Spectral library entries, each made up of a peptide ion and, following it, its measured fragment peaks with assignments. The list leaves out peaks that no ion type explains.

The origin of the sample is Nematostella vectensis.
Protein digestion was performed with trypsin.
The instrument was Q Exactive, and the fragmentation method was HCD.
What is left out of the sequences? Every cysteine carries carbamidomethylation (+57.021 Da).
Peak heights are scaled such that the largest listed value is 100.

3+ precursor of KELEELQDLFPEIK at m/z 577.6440
120.081 59 F immonium
129.102 23 y1-H2O
130.086 7 y1-NH3
147.113 15 y1
199.107 7 internal PE-CO
201.124 11 internal DL-CO
215.139 6 internal EL-CO
217.133 4 internal FP-CO
225.123 4 internal EL-H2O
227.102 44 internal PE
229.117 6 internal DL
240.134 8 b2-H2O
241.081 4 internal EE-H2O
242.150 7 internal LQ
242.187 4 y2-H2O
243.133 7 internal EL
243.650 5 y4 2+
244.093 11 internal QD
245.128 5 internal FP
258.145 10 b2
259.093 5 internal EE
260.197 43 y2
340.186 19 internal PEI
353.220 5 b3-H2O
357.177 7 internal LQD
371.229 18 b3
372.175 9 internal ELE
374.171 9 internal FPE
376.185 4 internal DLF
389.241 5 y3
482.261 6 b4-H2O
485.261 4 internal LEEL
486.293 100 y4
500.272 11 b4
611.303 13 b5-H2O
615.350 6 y5-H2O
629.313 50 b5
633.360 45 y5
714.404 7 a6
724.389 8 b6-H2O
742.398 27 b6
746.444 15 y6
861.471 38 y7
870.457 5 b7
967.475 4 b8-H2O
972.506 9 y8-NH3
985.482 24 b8
989.531 5 y8
1098.572 5 b9
Reliability: almost certain

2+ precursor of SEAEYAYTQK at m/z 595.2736
84.045 6 E-H2O immonium
84.081 12 K-NH3 immonium
101.071 3 Q immonium
102.055 7 E immonium
129.102 18 y1-H2O
130.087 6 y1-NH3
136.076 23 Y immonium
147.113 10 y1
173.092 11 internal EA-CO
183.077 3 internal EA-H2O
189.087 85 a2
199.071 4 b2-H2O
201.087 21 internal EA
207.112 3 internal YA-CO
217.082 100 b2
230.113 6 internal TQ
235.108 5 internal YA
247.108 3 internal YT-H2O
257.161 5 y2-H2O
258.144 11 y2-NH3
265.118 3 internal YT
270.108 4 b3-H2O
275.171 9 y2
288.119 25 b3
293.113 2 internal EY
346.137 2 internal AEY-H2O
364.150 7 internal AEY
376.219 24 y3
387.194 2 y6 2+
398.171 2 internal YAY
399.151 2 b4-H2O
417.161 7 b4
435.187 5 internal AEYA
499.218 2 internal YAYT
521.274 3 y4-H2O
539.282 15 y4
610.321 19 y5
773.381 31 y6
884.414 4 y7-H2O
902.424 14 y7
955.447 3 y8-H2O
973.462 29 y8
Reliability: almost certain

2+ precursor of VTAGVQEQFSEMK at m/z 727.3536
101.071 23 Q immonium
120.081 19 F immonium
129.102 83 y1-H2O
130.086 26 y1-NH3
145.097 20 internal TA-CO
147.113 49 y1
157.097 10 internal GV
173.092 21 internal TA
173.129 75 a2
183.113 90 b2-H2O
201.123 73 b2
228.134 28 internal VQ
230.114 32 internal TAG
254.150 55 b3-H2O
258.108 22 internal QE
278.153 33 y2
301.188 38 a4
311.171 18 b4-H2O
329.181 68 b4
400.256 11 a5
407.196 8 y3
410.242 9 b5-H2O
428.250 18 b5
494.228 43 y4
504.726 18 y8-H2O 2+
641.297 32 y5
751.351 7 y6-H2O
752.321 10 y6-NH3
769.355 31 y6
898.400 70 y7
1008.440 11 y8-H2O
1009.431 60 y8-NH3
1026.453 100 y8
1125.518 32 y9
1182.546 68 y10
1253.582 68 y11
1354.626 9 y12
Reliability: almost certain

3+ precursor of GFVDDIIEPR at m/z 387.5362
84.045 5 E-H2O immonium
86.097 100 L/I immonium
88.040 2 D immonium
102.055 6 E immonium
112.087 1 R-NH3 immonium
120.081 36 F immonium
136.589 2 y2 2+
158.092 3 y1-NH3
175.119 22 y1
177.102 39 a2
187.108 3 internal VD-CO
205.097 19 b2
215.103 5 internal VD
215.138 5 internal IE-CO
219.149 3 internal FV-CO
231.061 2 internal DD
243.135 3 internal IE
247.144 1 internal FV
254.160 2 y2-H2O
255.144 8 y2-NH3
257.653 2 y4 2+
272.172 91 y2
304.166 7 b3
330.129 15 internal VDD
344.147 2 internal DDI
362.172 1 internal FVD
383.203 9 y3-H2O
401.215 24 y3
419.193 3 b4
514.299 25 y4
516.212 1 b5-H2O
534.219 4 b5
627.380 3 y5
647.307 2 b6
742.405 4 y6
857.436 3 y7
Reliability: almost certain